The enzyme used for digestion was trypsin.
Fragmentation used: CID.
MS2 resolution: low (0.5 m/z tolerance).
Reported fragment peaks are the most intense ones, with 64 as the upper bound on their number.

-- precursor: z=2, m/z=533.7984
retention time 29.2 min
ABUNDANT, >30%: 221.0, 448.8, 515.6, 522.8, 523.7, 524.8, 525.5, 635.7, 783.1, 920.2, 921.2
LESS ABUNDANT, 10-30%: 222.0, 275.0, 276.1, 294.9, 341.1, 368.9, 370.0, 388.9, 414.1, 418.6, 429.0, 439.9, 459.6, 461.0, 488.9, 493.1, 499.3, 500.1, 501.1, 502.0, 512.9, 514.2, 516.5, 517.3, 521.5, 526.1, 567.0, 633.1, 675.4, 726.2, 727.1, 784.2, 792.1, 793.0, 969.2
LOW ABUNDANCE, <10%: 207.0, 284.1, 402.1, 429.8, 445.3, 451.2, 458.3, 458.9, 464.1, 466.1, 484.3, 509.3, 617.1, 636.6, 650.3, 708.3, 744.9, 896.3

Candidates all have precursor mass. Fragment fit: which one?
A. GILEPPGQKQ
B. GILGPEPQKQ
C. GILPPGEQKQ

Best fit: B
Matched b and y ions: 8 for A, 12 for B and 9 for C.

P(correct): 98%
Peak annotations:
524.8 → prec-H2O++
448.8 → y8++
783.1 → y7+
920.2 → b9+
792.1 → b8+
500.1 → y4+
567.0 → b6+
275.0 → y2+
784.2 → y7+ isotope
726.2 → y6+
341.1 → b4+
793.0 → b8+ isotope
896.3 → y8+
284.1 → b3+